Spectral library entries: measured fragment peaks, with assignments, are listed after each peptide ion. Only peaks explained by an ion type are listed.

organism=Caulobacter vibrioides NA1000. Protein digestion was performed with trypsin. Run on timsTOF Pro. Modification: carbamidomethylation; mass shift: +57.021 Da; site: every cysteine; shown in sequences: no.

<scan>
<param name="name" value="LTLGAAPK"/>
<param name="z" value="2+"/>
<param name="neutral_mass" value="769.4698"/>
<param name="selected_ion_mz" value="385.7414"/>
<mz_array>244.165 443.259 556.345 315.201 310.214 272.159 367.232</mz_array>
<intensity_array>100 52 38 26 10 9 6</intensity_array>
<annotation>"y2" "y5" "y6" "y3" "b3-H2O" "internal-TLG" "b4-H2O"</annotation>
</scan>
Certainty: 0.95